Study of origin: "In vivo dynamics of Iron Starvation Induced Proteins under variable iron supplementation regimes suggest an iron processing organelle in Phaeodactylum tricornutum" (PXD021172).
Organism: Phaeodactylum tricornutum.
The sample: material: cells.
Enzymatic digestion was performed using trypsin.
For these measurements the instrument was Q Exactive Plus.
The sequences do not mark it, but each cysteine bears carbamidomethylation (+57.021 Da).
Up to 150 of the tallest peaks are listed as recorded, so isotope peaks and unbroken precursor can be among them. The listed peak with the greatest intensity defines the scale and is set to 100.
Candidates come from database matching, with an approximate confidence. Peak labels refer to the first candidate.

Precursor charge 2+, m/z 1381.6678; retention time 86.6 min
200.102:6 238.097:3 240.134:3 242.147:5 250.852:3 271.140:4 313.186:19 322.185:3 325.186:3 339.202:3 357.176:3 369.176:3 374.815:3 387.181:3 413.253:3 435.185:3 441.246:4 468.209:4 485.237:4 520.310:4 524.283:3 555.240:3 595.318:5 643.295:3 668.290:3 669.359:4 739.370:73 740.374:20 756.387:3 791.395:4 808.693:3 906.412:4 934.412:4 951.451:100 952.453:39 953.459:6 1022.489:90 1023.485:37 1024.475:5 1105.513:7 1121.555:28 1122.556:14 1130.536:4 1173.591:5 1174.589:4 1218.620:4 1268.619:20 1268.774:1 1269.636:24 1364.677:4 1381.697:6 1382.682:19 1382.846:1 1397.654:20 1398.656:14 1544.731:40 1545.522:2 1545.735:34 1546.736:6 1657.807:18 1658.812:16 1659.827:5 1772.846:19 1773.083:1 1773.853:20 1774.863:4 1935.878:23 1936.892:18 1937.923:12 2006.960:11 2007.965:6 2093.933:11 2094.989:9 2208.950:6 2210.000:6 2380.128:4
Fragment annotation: 322.185 y2+, 524.283 y4+, 595.318 y5+, 739.370 y7+, 951.451 y9+, 1022.489 y10+, 1121.555 y11+, 1268.619 y12+, 1397.654 y13+, 1544.731 y14+, 1657.807 y15+, 1772.846 y16+, 2006.960 y18+, 313.186 b3+, 441.246 b5+, 669.359 b7+, 756.387 b8+, 1105.513 b11+, 934.412 y9-NH3+, 413.253 a5+, 200.102 int AQ, 242.147 int AGL, 271.140 int AQA, 357.176 int AGLD, 740.374 y7+ 13C, 952.453 y9+ 13C, 953.459 y9+ 13C2, 1023.485 y10+ 13C, 1122.556 y11+ 13C, 1398.656 y13+ 13C, 1545.735 y14+ 13C, 1546.736 y14+ 13C2, 1658.812 y15+ 13C, 1659.827 y15+ 13C2, 1773.853 y16+ 13C, 1774.863 y16+ 13C2, 2007.965 y18+ 13C
Rank 1: IAQAGLDSAYDIFEFVAPDGSATTFR, very high, 99%
Molecular formula: C125H184N30O41
Calculated monoisotopic mass: 2761.3235 Da
Precursor error: -0.9 ppm
Backbone bonds with an ion: 16 of 25
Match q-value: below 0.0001
Measured neutral mass: 2761.321 Da
Stretches of unproven order: I1-Q3, A4-G5, L6-D7, A9-Y10, P18-D19, G20-S21, F25-R26